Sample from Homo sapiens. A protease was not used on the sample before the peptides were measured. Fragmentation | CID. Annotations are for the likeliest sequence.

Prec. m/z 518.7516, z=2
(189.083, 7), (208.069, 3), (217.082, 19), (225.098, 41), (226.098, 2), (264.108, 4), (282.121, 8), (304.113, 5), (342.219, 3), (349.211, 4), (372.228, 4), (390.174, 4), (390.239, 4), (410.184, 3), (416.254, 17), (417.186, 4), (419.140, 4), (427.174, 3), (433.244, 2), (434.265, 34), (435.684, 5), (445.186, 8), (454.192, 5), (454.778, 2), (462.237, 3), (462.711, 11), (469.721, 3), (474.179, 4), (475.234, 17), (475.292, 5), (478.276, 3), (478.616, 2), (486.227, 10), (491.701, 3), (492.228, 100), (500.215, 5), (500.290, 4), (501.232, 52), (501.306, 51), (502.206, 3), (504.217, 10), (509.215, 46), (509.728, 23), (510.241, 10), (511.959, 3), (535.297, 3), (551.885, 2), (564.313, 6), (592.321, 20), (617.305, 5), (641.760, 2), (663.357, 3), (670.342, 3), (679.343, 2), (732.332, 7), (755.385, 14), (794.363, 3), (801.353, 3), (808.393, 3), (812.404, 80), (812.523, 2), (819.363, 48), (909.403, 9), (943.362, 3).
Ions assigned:
mz,ion
478.276,y4
535.297,y5 +G
592.321,y6 +G
755.385,y7 +Y
812.404,y8 +G
475.234,y9++ +H
225.098,b2 +SH
282.121,b3 +G
445.186,b4 +Y
502.206,b5 +G
264.108,b3-H2O
427.174,b4-H2O
417.186,a4
510.241,precursor-NH3++
Likeliest peptide: SHGYGGRFGV [confident, 99%]
PTMs: none | Elemental formula: C46H65N15O13 | Bonds covered: 6 of 9 | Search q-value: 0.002 | Protein: Hematopoietic lineage cell-specific protein (HCLS1, P14317) | Residues: 80-89 | Taxon: Homo sapiens | Measured neutral mass: 1035.489 Da | Order not fixed by the main ion series: R7-V10
Likely interfering peptide: SESDLNHSF, 2+, precursor 518.22. Ions: b2 217.082, b3 304.113, b4 419.140, y4 504.217, y5 617.305, y6 732.332, y7 819.363